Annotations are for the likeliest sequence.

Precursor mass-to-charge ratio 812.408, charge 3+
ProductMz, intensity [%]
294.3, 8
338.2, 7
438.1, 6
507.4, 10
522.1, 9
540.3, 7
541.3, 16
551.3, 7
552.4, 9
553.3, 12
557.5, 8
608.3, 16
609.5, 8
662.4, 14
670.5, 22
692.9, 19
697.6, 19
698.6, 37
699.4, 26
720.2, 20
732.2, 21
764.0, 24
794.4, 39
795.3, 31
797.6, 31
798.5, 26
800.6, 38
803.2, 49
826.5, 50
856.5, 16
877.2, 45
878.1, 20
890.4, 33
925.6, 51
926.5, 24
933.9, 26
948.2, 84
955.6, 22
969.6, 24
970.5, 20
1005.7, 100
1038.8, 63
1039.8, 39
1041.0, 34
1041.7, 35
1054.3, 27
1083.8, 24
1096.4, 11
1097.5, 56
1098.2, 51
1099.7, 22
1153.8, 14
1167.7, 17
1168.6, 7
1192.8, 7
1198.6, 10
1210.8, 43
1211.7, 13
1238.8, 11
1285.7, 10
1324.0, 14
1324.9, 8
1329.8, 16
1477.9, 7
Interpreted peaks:
| m/z | ion |
|---|---|
| 797.6 | y(15)^2+ |
| 890.4 | y(16)^2+ +W |
| 948.2 | y(17)^2+ +D |
| 1005.7 | y(18)^2+ +D |
| 1097.5 | y(20)^2+ +LA |
| 541.3 | b(5) |
| 338.2 | b(3)-17 |
| 1083.8 | b(20)-18^2+ |
Candidate peptides:
1. QILADDWNVYSAGIETHGVNPK(+8): 90%
Calculated monoisotopic mass: 2434.2008 Da
Explained intensity: 22%
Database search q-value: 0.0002
From protein: Arsenate reductase (arsC, A6QHV6)
Protein's organism: Staphylococcus aureus
Neutral mass: 2434.202 Da
Stretches of unproven order: Q1-I2, L3-A4, N8-K22

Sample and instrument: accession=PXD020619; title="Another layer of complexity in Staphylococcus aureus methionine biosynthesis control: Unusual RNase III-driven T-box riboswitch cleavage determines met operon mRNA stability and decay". Sampled organism(s): Staphylococcus aureus subsp. aureus str. Newman. Recorded for this sample: strain: Newman; material: cells; medium: chemically defined medium without methionine; treatment: methionine addition after methionine deprivation; dose: 10 mM methionine. For digestion, trypsin was used. Fragment masses are of low resolution, good to about 0.5 m/z.